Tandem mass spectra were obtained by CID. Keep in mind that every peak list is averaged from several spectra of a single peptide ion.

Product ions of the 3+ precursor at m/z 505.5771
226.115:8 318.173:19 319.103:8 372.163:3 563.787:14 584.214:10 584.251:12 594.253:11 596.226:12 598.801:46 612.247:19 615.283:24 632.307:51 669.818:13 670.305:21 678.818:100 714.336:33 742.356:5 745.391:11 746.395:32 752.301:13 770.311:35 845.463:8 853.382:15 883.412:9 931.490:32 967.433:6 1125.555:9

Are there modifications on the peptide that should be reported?
Yep: carbamidomethylation on C3.

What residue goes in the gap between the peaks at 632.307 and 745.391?
Observed difference: 113.084. Matching residue: leucine or isoleucine (L/I). Residue mass: 113.084.

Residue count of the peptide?
Residues: 14.

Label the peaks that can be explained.
mz,ion
318.173,y3
319.103,b3
372.163,internal QWG
584.214,b6
598.801,y11^2+
615.283,y5-NH3
632.307,y5
669.818,y12-H2O^2+
670.305,y12-NH3^2+
678.818,y12^2+
714.336,y13^2+
745.391,y6
752.301,b8-H2O
770.311,b8
883.412,b9
931.490,y8
1125.555,y10

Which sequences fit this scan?
1) SAC[Carbamidomethyl]AGHSVIQWGNK (99%)

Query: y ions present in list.
y3, y5, y6, y8, y10, y11, y12 and y13.

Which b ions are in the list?
b3, b6, b8 and b9.